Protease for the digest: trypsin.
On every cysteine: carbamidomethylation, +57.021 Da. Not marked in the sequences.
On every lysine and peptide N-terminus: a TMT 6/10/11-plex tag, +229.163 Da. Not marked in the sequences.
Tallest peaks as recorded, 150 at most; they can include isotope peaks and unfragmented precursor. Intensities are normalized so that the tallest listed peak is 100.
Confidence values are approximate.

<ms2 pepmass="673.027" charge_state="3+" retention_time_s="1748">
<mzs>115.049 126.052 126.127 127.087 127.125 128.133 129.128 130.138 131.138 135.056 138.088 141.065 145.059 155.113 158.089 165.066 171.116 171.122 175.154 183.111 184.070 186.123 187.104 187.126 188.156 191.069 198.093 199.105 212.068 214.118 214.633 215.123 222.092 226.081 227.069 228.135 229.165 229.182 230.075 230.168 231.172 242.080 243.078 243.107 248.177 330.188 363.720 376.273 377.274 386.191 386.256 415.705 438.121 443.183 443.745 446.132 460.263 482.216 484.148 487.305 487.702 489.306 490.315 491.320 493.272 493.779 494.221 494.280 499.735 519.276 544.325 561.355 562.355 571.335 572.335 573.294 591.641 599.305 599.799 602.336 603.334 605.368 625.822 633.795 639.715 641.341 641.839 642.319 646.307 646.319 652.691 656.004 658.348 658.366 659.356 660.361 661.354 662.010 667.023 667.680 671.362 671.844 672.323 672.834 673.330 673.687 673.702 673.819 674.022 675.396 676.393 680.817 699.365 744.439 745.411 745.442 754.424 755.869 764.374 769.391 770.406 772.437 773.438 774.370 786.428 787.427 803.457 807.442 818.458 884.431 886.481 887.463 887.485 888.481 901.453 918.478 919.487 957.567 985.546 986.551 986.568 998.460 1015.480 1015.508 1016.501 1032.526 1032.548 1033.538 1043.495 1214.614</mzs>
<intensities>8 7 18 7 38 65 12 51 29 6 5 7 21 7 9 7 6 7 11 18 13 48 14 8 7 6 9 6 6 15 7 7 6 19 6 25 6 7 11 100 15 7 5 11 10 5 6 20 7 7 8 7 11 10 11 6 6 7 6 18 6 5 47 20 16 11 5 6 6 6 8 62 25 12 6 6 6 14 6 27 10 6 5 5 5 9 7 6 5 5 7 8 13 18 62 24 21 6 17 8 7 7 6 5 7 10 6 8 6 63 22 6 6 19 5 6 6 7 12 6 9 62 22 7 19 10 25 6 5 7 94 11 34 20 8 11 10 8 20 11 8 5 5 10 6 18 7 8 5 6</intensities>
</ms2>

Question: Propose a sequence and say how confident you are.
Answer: GSLDGLNVNDQNANK
Posterior probability: 99%

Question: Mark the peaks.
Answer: y1 (376.273); y2 (490.315); y3 (561.355); y4 (675.396); y5 (803.457); y6 (918.478); y7 (1032.526); b3 (487.305); b4 (602.336); b5 (659.356); b6 (772.437); b7 (886.481); b8 (985.546); b10 (1214.614); y3-NH3 (544.325); y4-NH3 (658.366); y5-NH3 (786.428); y6-NH3 (901.453); y7-NH3 (1015.508); y11-H2O(2+) (699.365); b5-H2O (641.341); b6-H2O (754.424); a6 (744.439); precursor-H2O(3+) (667.023); internal NV-CO (186.123); internal NV (214.118); internal LN (228.135); internal ND (230.075); internal QN (243.107); internal NVND (443.183); whole tag (230.168); reporter (126.127); reporter (127.125); reporter (128.133); reporter (129.128); reporter (130.138); reporter (131.138); internal NV-CO 13C (187.126); whole tag 13C (231.172); y1 13C (377.274); y2 13C (491.320); y3 13C (562.355); b5 13C (660.361); y4 13C (676.393); a6 13C (745.442); b6 13C (773.438); y5-NH3 13C (787.427); b7 13C (887.485); b7 13C2 (888.481); y6 13C (919.487); b8 13C (986.551); y7 13C (1033.538)

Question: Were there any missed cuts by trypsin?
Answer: No.